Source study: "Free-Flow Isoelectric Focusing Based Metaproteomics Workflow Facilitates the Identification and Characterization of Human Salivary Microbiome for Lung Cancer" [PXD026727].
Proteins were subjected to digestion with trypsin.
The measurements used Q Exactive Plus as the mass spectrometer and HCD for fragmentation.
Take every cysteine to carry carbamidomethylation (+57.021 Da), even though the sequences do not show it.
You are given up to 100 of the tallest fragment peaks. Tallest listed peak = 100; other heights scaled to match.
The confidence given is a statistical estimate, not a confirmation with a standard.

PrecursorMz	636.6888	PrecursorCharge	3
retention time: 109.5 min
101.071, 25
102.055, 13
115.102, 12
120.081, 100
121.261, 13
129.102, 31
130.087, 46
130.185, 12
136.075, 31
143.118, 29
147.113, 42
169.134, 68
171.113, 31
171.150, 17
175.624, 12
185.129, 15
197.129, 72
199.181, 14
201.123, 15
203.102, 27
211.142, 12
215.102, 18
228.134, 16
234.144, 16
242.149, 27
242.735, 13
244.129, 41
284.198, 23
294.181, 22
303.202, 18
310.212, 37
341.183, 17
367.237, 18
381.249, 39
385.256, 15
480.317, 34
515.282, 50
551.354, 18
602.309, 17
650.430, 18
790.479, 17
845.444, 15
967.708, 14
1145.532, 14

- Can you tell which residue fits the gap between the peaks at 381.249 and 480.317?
  Delta = 99.068; match: valine (V) (residue mass 99.068).

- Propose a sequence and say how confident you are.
  * LGIPVIAVVDTNNSPDGVK (confident)

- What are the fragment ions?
  147.113 -> y1 +K; 303.202 -> y3 +GV; 515.282 -> y5 +PD; 602.309 -> y6 +S; 1145.532 -> y11; 171.113 -> b2 +LG; 284.198 -> b3 +I; 381.249 -> b4 +P; 480.317 -> b5 +V; 129.102 -> y1-H2O; 130.087 -> y1-NH3; 143.118 -> a2; 310.212 -> int(IPV); 367.237 -> int(GIPV)

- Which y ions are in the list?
  y1, y3, y5, y6 and y11.